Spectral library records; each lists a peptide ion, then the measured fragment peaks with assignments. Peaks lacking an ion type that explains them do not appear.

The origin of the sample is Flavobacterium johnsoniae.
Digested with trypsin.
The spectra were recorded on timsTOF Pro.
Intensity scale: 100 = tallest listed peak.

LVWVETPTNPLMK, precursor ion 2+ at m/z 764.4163
258.161=6 (VW-CO internal)
278.153=7 (y2)
286.153=7 (VW internal)
385.220=6 (VWV internal)
399.241=52 (b3)
488.290=24 (y4)
498.310=32 (b4)
507.257=3 (y9-NH3^2+)
556.296=3 (y10-H2O^2+)
565.299=2 (y10^2+)
599.353=13 (a5)
602.331=8 (y5)
627.352=31 (b5)
649.329=5 (y11-H2O^2+)
654.326=3 (PTNPLM internal)
698.877=6 (y12-H2O^2+)
703.383=4 (y6)
707.869=3 (y12^2+)
710.388=8 (b6-H2O)
728.393=19 (b6)
755.909=6 (parent-NH3^2+)
783.420=4 (y7-NH3)
800.433=95 (y7)
901.484=64 (y8)
1012.522=10 (y9-H2O)
1030.523=100 (y9)
1040.544=4 (b9)
1129.596=32 (y10)
1315.662=97 (y11)
1527.816=14 (parent)
Probability: 99%

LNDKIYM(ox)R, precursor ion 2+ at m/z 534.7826
322.154=13 (y2)
343.164=8 (b3)
421.222=36 (y6^2+)
469.723=11 (y7-NH3^2+)
471.263=25 (b4)
485.216=60 (y3)
566.333=17 (b5-H2O)
584.340=22 (b5)
598.303=65 (y4)
709.371=5 (y5-NH3)
726.397=53 (y5)
841.429=38 (y6)
891.474=16 (y7-CH4SO)
938.437=13 (y7-NH3)
955.478=100 (y7)
Probability: 99%